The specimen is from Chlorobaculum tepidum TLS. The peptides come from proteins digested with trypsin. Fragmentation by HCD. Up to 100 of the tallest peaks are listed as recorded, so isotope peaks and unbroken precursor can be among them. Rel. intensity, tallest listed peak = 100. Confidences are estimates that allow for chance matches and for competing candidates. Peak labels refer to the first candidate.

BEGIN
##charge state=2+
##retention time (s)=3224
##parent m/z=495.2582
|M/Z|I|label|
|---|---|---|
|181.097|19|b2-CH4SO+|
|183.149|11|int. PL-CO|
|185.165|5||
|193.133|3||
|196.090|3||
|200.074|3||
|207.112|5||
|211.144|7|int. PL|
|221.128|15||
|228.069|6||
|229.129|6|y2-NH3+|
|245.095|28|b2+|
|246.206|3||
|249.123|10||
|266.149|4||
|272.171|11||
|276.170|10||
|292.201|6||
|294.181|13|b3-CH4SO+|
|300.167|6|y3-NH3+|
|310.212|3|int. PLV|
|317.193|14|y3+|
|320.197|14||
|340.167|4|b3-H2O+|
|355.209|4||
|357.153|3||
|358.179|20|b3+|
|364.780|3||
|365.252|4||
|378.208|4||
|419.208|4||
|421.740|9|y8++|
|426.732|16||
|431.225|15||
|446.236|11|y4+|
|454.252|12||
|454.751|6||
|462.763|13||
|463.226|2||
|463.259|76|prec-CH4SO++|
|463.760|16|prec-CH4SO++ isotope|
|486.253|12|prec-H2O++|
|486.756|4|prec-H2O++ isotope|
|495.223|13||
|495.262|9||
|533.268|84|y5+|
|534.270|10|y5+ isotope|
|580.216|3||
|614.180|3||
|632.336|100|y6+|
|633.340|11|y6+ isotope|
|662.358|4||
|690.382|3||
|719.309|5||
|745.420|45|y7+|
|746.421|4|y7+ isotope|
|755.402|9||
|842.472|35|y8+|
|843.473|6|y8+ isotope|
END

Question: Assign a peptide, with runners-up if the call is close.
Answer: M(ox)PLVSEAAR
Reliability: 0.99